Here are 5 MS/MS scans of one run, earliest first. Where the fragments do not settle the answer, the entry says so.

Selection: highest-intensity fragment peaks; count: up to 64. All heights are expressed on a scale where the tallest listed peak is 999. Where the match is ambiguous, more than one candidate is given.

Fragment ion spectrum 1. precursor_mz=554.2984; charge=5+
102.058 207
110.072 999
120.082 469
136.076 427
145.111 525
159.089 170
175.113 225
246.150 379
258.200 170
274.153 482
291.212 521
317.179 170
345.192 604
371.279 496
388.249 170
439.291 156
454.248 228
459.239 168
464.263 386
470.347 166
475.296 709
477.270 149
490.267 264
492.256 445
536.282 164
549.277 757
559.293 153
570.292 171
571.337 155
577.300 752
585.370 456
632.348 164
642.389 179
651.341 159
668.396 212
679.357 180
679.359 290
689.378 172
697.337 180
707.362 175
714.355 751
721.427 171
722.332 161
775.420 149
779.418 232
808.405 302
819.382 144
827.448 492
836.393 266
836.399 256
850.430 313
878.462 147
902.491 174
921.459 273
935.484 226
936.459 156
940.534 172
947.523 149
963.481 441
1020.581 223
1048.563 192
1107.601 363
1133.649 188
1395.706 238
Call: [iTRAQ4plex]-IIVDTYGGQGSHGGGAFSGK[iTRAQ4plex]DPSK[iTRAQ4plex]
Certainty: possible, 60%
Alternatives: none
Peak identities:
imm. H 110.072
y3 475.296
y1 291.212
b2 371.279
imm. F 120.082
b4 585.370
imm. Y 136.076
b5-18 668.396
y12-18^2+ 689.378
b3 470.347
y10-18^2+ 632.348

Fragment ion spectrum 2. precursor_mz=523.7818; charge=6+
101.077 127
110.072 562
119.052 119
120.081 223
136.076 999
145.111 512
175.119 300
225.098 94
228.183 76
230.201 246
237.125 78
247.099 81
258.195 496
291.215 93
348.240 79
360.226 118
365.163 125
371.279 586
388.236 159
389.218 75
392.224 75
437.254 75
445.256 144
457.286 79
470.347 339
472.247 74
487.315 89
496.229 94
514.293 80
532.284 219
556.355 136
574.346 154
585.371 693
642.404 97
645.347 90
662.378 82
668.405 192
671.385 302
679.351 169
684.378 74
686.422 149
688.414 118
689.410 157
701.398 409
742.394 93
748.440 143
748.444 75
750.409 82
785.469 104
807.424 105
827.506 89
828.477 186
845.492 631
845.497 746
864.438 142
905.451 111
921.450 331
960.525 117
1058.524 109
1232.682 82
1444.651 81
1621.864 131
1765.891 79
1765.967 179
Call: [iTRAQ4plex]-IIVDTYGGQGSHGGGAFSGK[iTRAQ4plex]DPSK[iTRAQ4plex]VDR
Certainty: probable, 90%
Alternatives: none
Precursor error: +6.5 ppm
Explained intensity: 60%
Bond coverage: 11 of 26
Source protein: S-adenosylmethionine synthase (metK, B5EN11)
Residues whose order the peaks leave open: Y6-H12, G13-K20, S23-K24, V25-D26
Peak identities:
imm. Y 136.076
y6 845.497
b4 585.371
b2 371.279
imm. H 110.072
whole tag 145.111
b1 258.195
b3 470.347
internal PSK[iTRAQ4plex]VD 671.385
y1 175.119
a1 230.201
imm. F 120.081
internal SGK[iTRAQ4plex]D 532.284
b5-18 668.405
y6-17 828.477
y15 1765.967
b5 686.422
internal GK[iTRAQ4plex]D 445.256
internal PSK[iTRAQ4plex]V 556.355
y7 960.525
internal SH 225.098
internal PSK[iTRAQ4plex] 457.286
y3 389.218
y5 748.444
y7-17^2+ 472.247

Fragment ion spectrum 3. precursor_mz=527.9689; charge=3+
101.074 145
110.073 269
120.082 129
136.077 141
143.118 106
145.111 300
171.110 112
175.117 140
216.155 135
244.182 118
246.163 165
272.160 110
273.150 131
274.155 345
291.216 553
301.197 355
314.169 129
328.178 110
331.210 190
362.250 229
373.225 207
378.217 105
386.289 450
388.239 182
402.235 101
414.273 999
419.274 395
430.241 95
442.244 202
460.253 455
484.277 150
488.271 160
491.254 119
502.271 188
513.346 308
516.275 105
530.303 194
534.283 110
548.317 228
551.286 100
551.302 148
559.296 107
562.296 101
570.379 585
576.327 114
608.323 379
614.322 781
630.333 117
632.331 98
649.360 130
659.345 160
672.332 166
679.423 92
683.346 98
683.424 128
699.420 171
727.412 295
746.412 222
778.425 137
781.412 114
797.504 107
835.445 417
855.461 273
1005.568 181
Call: [iTRAQ4plex]-VGIVGLGGLGHM[Oxidation]GVR
Certainty: confident, 99%
Alternatives: none
Precursor error: -5.9 ppm
Explained intensity: 23%
Bond coverage: 8 of 14
Source protein: NAD(P)-dependent alcohol dehydrogenase (DN052_02750, A0A2W1K7R5)
Residues whose order the peaks leave open: I3-V4, L6-G8, G10-M12, G13-V14
Peak identities:
b5 570.379
a3 386.289
b2 301.197
b4 513.346
whole tag 145.111
imm. H 110.073
y3 331.210
y11-64 1005.568
y6 672.332
y1 175.117
b1 244.182
b8 797.504

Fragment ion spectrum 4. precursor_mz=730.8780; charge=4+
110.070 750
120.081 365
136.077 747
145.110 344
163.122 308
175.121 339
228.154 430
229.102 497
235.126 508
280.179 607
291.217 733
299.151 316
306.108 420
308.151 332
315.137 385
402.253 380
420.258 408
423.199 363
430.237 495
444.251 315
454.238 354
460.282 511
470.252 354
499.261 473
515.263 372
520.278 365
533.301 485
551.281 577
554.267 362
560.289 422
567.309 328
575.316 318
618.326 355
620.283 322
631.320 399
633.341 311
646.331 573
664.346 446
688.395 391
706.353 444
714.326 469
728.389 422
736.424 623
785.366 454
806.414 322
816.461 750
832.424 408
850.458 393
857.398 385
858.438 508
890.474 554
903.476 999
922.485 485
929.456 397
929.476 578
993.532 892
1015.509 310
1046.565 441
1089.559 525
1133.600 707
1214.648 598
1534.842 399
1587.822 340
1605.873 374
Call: [iTRAQ4plex]-GHLVNAGEAVGVIAAQSIGEPGTQLTMR
Certainty: probable, 90%
Alternatives: none
Precursor error: -18.1 ppm
Explained intensity: 24%
Bond coverage: 9 of 27
Source protein: DNA-directed RNA polymerase subunit beta' (rpoC, A0A179B8W5)
Residues whose order the peaks leave open: G1-A6, G7-E8, V10-G11, V12-Q16, S17-I18, G19-E20, G22-M27
Peak identities:
y8 903.476
b9 993.532
imm. H 110.070
b16^2+ 816.461
b6 736.424
y10 1089.559
b8 922.485
y5-17 631.320
whole tag 145.110
y1 175.121
y7 806.414
b11^2+ 575.316
y9-17 1015.509

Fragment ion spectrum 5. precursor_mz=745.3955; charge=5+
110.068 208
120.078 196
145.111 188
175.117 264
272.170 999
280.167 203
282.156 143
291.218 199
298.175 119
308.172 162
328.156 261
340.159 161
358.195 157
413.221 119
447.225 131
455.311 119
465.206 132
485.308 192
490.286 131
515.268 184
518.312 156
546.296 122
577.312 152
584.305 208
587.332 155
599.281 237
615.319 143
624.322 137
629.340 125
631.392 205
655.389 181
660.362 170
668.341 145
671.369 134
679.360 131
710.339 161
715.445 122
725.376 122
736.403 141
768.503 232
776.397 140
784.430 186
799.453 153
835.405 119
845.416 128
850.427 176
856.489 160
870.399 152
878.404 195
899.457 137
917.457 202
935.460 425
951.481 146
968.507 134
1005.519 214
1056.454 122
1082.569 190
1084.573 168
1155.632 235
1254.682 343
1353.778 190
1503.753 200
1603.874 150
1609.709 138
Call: [iTRAQ4plex]-YPLSDGTGFLVVATTRPETLLGDVAVAVHPDDPR
Certainty: possible, 60%
Alternatives: none
Peak identities:
y2 272.170
b8 935.460
y1 175.117
y5 599.281
y9 1005.519
internal PLS-18 280.167
b8-18 917.457
imm. F 120.078
b1 308.172
b3 518.312
b4-18 587.332
internal PLS 298.175
y7 835.405

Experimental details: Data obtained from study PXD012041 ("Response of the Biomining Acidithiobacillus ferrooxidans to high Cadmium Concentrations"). The sample was obtained from Acidithiobacillus ferrooxidans ATCC 53993. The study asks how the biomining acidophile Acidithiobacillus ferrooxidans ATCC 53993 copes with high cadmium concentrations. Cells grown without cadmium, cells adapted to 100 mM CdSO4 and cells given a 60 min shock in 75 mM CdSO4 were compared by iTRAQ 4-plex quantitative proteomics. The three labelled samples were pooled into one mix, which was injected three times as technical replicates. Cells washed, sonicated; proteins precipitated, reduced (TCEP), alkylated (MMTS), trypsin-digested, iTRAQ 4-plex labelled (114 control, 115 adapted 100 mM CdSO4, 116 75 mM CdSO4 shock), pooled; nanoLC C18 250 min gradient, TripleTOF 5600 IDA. Sample conditions: strain: ATCC 53993; material: cells; itraq mix: control (114), adapted to 100 mM CdSO4 (115), 60 min shock in 75 mM CdSO4 (116). Protein cleavage by trypsin. Analysis was carried out on TripleTOF 5600.